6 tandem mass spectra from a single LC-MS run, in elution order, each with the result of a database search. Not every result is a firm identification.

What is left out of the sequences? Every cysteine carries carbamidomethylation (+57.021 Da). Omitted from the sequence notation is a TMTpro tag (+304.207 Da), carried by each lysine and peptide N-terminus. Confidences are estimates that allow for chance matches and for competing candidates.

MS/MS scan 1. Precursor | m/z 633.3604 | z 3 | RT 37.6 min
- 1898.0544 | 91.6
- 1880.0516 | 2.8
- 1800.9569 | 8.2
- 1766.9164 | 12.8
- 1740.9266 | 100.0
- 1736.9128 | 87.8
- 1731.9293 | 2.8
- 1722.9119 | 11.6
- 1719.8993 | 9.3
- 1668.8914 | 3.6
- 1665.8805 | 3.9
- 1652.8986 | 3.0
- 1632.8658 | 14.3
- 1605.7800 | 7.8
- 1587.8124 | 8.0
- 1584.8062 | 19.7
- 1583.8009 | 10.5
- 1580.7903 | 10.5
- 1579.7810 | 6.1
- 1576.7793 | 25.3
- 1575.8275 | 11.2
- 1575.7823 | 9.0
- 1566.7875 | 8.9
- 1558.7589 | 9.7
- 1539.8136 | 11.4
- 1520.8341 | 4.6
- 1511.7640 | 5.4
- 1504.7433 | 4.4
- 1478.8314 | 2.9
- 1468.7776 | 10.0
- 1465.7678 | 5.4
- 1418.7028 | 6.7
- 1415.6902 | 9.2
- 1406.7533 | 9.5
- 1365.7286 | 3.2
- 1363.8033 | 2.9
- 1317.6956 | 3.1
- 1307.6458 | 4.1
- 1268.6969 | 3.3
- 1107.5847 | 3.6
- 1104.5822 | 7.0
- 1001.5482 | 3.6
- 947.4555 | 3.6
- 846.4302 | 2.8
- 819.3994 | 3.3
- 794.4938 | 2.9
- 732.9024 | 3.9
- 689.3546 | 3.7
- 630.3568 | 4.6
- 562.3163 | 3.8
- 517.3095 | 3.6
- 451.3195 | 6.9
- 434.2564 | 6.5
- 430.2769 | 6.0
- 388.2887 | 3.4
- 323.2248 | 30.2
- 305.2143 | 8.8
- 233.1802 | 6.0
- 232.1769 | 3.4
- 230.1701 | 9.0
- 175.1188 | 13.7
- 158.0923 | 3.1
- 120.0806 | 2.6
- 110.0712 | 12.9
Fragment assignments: y(1) 451.3195, y(4) 794.4938, y(6) 1363.8033, y(7) 1478.8314, b(4) 1104.5822, p 1898.0544, cleaved tag 305.2143
Putative IDs:
1) DDKDTIEK, carrying a sodium ion in place of a proton (+21.982 Da) at an undetermined site (confidence 0.40)

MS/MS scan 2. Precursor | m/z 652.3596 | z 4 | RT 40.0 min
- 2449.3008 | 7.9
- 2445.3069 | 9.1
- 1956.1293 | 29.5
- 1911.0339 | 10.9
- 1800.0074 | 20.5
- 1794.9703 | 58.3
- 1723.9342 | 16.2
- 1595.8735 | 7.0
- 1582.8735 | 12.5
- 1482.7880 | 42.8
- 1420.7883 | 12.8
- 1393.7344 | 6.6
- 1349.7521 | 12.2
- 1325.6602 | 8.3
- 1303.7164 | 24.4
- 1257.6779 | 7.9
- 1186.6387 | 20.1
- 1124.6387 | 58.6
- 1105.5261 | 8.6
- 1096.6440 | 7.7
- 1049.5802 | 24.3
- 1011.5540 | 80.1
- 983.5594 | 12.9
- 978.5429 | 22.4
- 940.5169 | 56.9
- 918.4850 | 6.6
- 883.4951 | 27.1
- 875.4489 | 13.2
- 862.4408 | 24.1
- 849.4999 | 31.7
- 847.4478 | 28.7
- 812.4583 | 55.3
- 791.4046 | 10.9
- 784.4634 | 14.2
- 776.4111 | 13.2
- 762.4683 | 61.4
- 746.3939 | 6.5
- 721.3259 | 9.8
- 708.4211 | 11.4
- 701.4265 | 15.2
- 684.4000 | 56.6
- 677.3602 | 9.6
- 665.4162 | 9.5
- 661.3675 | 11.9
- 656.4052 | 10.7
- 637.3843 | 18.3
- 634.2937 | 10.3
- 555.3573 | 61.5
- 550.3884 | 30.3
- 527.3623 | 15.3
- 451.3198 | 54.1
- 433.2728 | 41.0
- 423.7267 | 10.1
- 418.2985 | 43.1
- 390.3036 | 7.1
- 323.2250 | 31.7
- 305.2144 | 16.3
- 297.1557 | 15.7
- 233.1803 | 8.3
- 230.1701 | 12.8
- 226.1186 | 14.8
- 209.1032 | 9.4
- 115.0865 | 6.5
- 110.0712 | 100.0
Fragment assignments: y(1) 451.3198, y(2) 550.3884, y(3) 665.4162, y(4) 762.4683, y(5) 849.4999, y(6) 978.5429, y(7) 1049.5802, y(8) 1186.6387, y(9) 1257.6779, y(11) 1482.7880, y(12) 1595.8735, y(14) 1723.9342, y(15) 1794.9703, b(1) 418.2985, b(2) 555.3573, b(3) 684.4000, b(4) 812.4583, b(5) 883.4951, b(6) 940.5169, b(7) 1011.5540, b(8) 1124.6387, b(10) 1349.7521, b(11) 1420.7883, a(1) 390.3036, a(2) 527.3623, a(3) 656.4052, a(4) 784.4634, a(7) 983.5594, a(8) 1096.6440, p^2 1303.7164, internal-AH 209.1032, internal-PQ 226.1186, internal-PQA 297.1557, internal-PQAHAE 634.2937, H immonium 110.0712, cleaved tag 305.2144
Putative IDs:
1) LHEQAGALPQAHAESPDVK (confidence 0.99)

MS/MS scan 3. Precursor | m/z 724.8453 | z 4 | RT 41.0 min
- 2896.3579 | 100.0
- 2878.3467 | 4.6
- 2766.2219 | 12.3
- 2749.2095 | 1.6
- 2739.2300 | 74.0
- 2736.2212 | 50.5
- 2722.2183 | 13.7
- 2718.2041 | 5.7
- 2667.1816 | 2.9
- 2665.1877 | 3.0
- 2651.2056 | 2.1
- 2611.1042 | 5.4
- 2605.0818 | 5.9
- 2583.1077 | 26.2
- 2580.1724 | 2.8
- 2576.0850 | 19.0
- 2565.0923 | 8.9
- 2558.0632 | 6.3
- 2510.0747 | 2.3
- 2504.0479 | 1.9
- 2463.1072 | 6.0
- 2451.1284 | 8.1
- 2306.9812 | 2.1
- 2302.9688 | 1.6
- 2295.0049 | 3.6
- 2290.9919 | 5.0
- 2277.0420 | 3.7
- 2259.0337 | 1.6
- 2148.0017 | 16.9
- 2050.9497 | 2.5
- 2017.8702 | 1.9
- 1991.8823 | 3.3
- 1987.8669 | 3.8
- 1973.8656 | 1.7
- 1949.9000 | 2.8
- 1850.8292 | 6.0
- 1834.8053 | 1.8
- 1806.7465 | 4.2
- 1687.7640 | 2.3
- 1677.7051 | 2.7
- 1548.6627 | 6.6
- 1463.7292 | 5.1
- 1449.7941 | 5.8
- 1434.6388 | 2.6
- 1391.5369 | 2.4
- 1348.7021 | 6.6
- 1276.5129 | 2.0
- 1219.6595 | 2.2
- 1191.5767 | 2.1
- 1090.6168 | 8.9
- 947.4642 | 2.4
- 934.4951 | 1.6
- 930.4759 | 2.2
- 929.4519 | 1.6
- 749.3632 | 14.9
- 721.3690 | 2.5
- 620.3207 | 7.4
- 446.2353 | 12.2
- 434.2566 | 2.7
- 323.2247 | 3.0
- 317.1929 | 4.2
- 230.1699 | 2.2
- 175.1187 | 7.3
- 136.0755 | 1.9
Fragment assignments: y(1) 175.1187, y(3) 317.1929, y(4) 446.2353, y(7) 1090.6168, y(8) 1219.6595, y(9) 1348.7021, y(10) 1463.7292, y(12) 1687.7640, y(13) 1850.8292, y(14) 1949.9000, y(15) 2050.9497, y(16) 2148.0017, y(17) 2277.0420, y(19) 2463.1072, b(1) 434.2566, b(3) 620.3207, b(4) 749.3632, b(6) 947.4642, b(11) 1548.6627, b(12) 1677.7051, b(13) 1806.7465, b(16) 2451.1284, b(17) 2580.1724, b(18) 2651.2056, y(17)-H2O 2259.0337, b(6)-H2O 929.4519, b(8)-H2O 1191.5767, a(4) 721.3690, p 2896.3579, Y immonium 136.0755
Putative IDs:
1) EGEEPTVYSDDEEPKDEAAR, carrying a sodium ion in place of a proton (+21.982 Da) at an undetermined site (confidence 0.90)

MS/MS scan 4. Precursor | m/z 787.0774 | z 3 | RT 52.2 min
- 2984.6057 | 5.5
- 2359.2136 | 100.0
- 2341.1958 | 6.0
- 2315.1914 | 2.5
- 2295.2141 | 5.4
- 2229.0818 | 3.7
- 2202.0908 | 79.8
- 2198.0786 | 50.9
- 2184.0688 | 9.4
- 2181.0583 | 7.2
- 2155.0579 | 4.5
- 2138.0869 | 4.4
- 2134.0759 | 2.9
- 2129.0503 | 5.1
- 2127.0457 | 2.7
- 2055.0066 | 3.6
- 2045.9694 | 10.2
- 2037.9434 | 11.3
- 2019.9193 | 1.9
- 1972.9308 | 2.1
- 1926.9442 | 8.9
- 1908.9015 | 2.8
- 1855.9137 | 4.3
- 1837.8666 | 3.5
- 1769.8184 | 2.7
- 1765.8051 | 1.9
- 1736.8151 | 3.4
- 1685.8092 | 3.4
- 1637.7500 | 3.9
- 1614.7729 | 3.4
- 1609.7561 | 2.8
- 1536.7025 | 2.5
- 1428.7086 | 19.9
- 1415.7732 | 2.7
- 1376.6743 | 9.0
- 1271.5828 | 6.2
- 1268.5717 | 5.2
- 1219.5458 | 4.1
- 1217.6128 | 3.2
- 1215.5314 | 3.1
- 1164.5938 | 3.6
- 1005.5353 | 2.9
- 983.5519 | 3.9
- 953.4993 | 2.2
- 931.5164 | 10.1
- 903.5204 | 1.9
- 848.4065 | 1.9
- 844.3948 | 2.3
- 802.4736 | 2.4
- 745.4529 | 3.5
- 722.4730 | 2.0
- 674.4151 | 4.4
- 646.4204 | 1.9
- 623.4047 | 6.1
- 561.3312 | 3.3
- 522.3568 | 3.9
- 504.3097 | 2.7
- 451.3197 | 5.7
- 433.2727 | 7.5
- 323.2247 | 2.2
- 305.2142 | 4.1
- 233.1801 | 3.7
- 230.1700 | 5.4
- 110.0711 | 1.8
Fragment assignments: y(1) 451.3197, y(2) 522.3568, y(3) 623.4047, y(4) 722.4730, y(6) 983.5519, y(8) 1217.6128, y(10) 1428.7086, y(12) 1614.7729, y(13) 1685.8092, y(15) 1855.9137, y(16) 1926.9442, b(1) 433.2727, b(2) 504.3097, b(3) 561.3312, b(4) 674.4151, b(5) 745.4529, b(6) 802.4736, b(7) 931.5164, b(11) 1376.6743, b(12) 1536.7025, b(13) 1637.7500, b(14) 1736.8151, b(15) 1837.8666, b(16) 1908.9015, a(4) 646.4204, a(7) 903.5204, a(13) 1609.7561, p 2359.2136, cleaved tag 305.2142
Putative IDs:
1) QAGLAGEPNPDCTVTAK with a sodium ion in place of a proton (+21.982 Da); the site is not settled (confidence 0.90)

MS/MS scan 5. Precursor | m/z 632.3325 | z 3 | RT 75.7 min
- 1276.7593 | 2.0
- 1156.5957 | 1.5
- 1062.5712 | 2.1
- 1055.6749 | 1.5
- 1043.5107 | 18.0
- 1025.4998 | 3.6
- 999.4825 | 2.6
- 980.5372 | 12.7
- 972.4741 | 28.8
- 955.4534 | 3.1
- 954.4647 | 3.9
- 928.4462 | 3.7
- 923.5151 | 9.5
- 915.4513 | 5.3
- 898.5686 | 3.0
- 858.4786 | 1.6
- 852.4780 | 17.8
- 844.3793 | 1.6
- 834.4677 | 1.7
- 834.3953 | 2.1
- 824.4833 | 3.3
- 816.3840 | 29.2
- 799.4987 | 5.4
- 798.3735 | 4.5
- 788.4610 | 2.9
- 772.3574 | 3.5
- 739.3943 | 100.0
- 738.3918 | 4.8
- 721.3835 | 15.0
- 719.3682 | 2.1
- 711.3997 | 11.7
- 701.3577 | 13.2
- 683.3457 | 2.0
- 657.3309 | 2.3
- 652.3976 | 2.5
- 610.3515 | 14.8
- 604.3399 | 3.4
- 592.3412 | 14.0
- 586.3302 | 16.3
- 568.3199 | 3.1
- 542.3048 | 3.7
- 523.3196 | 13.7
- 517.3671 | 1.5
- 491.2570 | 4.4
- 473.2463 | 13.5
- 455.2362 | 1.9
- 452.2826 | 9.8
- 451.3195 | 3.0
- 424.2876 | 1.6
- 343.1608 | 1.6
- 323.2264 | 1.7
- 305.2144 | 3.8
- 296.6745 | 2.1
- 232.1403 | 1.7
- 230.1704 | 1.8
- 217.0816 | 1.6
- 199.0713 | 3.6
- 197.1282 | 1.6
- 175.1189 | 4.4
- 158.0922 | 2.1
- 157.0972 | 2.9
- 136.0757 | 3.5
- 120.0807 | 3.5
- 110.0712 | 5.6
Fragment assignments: no assignments
Putative IDs: unidentified

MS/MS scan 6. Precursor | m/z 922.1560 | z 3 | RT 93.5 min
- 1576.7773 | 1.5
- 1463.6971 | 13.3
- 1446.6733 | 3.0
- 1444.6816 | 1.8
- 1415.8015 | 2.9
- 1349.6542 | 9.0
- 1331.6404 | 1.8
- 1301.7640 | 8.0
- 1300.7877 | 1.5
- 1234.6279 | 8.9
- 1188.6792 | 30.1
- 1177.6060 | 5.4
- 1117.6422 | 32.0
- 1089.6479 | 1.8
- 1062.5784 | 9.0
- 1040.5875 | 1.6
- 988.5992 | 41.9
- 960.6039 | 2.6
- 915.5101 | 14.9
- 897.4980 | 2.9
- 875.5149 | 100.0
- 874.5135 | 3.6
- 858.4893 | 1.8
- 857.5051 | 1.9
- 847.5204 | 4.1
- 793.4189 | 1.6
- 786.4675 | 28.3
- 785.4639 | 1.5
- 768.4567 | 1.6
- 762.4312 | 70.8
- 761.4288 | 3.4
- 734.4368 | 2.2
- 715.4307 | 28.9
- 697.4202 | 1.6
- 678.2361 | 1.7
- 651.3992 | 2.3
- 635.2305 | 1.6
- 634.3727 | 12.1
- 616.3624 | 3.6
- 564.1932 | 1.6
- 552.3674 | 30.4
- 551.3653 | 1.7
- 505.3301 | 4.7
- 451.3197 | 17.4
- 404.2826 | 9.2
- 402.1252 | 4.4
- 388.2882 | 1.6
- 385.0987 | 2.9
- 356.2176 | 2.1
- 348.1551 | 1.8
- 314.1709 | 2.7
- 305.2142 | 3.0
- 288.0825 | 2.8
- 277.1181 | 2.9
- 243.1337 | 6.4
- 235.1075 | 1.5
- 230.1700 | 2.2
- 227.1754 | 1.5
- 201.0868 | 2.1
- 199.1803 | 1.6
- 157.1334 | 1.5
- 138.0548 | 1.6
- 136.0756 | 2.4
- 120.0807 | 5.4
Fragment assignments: y(1) 451.3197, y(2) 552.3674, y(3) 715.4307, y(4) 786.4675, y(5) 915.5101, y(6) 1062.5784, y(7) 1177.6060, y(8) 1234.6279, y(9) 1349.6542, y(10) 1463.6971, y(11) 1576.7773, b(1) 404.2826, b(2) 505.3301, b(3) 634.3727, b(4) 762.4312, b(5) 875.5149, b(6) 988.5992, b(7) 1117.6422, b(8) 1188.6792, b(9) 1301.7640, b(10) 1415.8015, y(3)-H2O 697.4202, y(4)-H2O 768.4567, y(5)-H2O 897.4980, y(9)-H2O 1331.6404, y(10)-NH3 1446.6733, b(3)-H2O 616.3624, b(5)-H2O 857.5051, b(5)-NH3 858.4893, a(4) 734.4368, a(5) 847.5204, a(6) 960.6039, a(7) 1089.6479, internal-LI-CO 199.1803, internal-EA 201.0868, internal-LI 227.1754, internal-AY 235.1075, internal-IE 243.1337, internal-FE 277.1181, internal-N(+0.98)GD 288.0825, internal-IEA 314.1709, internal-FEA 348.1551, internal-LIE 356.2176, internal-NN(+0.98)GD 402.1252, F immonium 120.0807, Y immonium 136.0756, cleaved tag 305.2142
Putative IDs:
1) VTEQLIEAINN(+0.98)GDFEAYTK (confidence 0.99)

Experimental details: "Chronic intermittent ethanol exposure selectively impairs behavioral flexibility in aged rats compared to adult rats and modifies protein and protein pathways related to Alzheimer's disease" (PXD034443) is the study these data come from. The sample analysed here came from Rattus norvegicus. Conditions of this sample: material: hippocampus; time: aged (70 weeks old at start); tmt mix: ethanol gavage and water gavage rats; fraction: 20. Proteins were proteolysed with trypsin. Data were collected on Q Exactive HF.